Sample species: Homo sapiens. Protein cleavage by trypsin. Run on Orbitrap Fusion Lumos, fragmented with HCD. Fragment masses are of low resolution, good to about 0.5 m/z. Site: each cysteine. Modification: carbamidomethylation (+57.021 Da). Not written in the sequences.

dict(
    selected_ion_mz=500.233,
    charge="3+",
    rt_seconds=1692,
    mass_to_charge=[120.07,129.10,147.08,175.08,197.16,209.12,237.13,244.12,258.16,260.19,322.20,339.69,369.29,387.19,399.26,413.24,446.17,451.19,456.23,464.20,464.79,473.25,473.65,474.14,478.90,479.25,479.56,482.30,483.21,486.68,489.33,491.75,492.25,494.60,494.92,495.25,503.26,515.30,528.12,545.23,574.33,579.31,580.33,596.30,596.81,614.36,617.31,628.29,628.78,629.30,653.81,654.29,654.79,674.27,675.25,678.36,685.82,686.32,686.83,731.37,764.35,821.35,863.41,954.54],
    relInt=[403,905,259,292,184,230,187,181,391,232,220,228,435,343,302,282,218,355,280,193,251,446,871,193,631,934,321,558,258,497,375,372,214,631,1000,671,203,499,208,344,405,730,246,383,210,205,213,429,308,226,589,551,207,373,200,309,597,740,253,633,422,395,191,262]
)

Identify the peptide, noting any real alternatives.
1) KDGEDEFVKEM[+15.9949]R, probability 99%

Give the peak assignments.
120.07 = imm. F; 175.08 = y1; 244.12 = b2; 322.20 = y2; 339.69 = y5^2; 413.24 = y6^2 or b4-NH3; 451.19 = y3; 494.60 = parent-H2O^3; 528.12 = b5-NH3; 545.23 = b5; 579.31 = y4; 580.33 = y4 M+1; 628.29 = y10^2; 674.27 = b6; 675.25 = b6 M+1; 678.36 = y5; 685.82 = y11^2; 821.35 = b7; 954.54 = y7

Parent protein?
LINE-1 type transposase domain-containing protein 1 (L1TD1, Q5T7N2), residues 201 to 212.

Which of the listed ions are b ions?
b2, b5, b6 and b7.

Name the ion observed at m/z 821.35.
m/z: 821.35 | Ion: b7 | Description: the first 7 residues (KDGEDEF), charge 1+